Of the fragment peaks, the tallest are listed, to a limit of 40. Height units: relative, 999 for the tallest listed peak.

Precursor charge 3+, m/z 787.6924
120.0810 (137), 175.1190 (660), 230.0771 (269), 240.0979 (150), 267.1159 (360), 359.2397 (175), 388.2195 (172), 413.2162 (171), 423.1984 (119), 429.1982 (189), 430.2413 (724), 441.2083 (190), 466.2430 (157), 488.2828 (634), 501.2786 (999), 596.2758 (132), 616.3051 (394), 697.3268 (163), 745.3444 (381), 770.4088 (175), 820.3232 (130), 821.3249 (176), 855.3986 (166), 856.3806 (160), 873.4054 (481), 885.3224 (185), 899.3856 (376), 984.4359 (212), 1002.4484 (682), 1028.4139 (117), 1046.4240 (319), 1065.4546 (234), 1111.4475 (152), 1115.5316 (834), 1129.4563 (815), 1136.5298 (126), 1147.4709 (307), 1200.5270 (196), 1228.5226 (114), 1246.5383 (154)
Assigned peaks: 175.1190 y1 +R, 430.2413 y4 +PSA, 501.2786 y5 +A, 616.3051 y6 +D, 745.3444 y7 +E, 873.4054 y8 +Q, 1002.4484 y9 +E, 1115.5316 y10 +I, 596.2758 b7, 697.3268 b8 +T, 899.3856 b10 +SD, 1046.4240 b11 +M[Oxidation], 1147.4709 b12 +T, 1246.5383 b13 +V, 413.2162 y4-NH3, 855.3986 y8-H2O, 856.3806 y8-NH3, 984.4359 y9-H2O, 1028.4139 b11-H2O, 1129.4563 b12-H2O, 1228.5226 b13-H2O
Top candidate: GGVSHSATSDM[Oxidation]TVIEQEDAPSAR
How sure: almost certain, 99%
Molecular formula: C94H153N29O40S; Theoretical neutral mass: 2360.0550 Da; Matched intensity: 68%; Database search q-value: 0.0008; Order taken from the database: G1-A7, S9-D10, P20-A22

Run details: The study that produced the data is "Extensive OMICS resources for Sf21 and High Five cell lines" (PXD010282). The study covers Spodoptera frugiperda and Trichoplusia ni. Sample conditions: strain: Sf21; material: cells; extract: tryptic peptides, high pH reversed-phase prefractionated; method: MaxQuant Andromeda peak list, HCD FTMS. Digestion protease: trypsin. Fragments with a clear isotope pattern were recalculated as singly charged ions.